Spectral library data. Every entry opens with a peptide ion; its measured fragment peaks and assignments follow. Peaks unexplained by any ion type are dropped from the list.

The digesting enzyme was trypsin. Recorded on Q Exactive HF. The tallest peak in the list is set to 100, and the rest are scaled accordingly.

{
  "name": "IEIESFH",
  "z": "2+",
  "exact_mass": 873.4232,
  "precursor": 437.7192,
  "mz_values": [120.081, 156.077, 215.139, 225.122, 243.133, 303.144, 390.177, 501.208, 519.220, 632.298],
  "intensity_values": [21, 100, 40, 5, 24, 11, 9, 5, 7, 6],
  "annotation": ["imm F", "y1", "a2", "b2-H2O", "b2", "y2", "y3", "y4-H2O", "y4", "y5"]
}
ID confidence: secure

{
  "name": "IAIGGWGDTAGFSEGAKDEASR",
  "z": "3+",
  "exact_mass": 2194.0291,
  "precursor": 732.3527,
  "mz_values": [120.081, 145.097, 157.133, 159.091, 173.092, 175.119, 185.128, 200.139, 228.134, 242.148, 244.107, 299.171, 333.187, 462.229, 577.258, 705.350, 799.358, 833.413, 962.437, 1049.482, 1196.555, 1253.570, 1324.605],
  "intensity_values": [48, 17, 100, 96, 16, 24, 97, 72, 55, 16, 20, 27, 34, 60, 27, 29, 20, 54, 18, 57, 21, 68, 26],
  "annotation": ["imm F", "int TA-CO", "a2", "imm W", "int TA", "y1", "b2", "int AK", "int IGG", "int AIG", "int GW", "int AIGG", "y3", "y4", "y5", "y6", "y16^2+", "y8", "y9", "y10", "y11", "y12", "y13"]
}
ID confidence: secure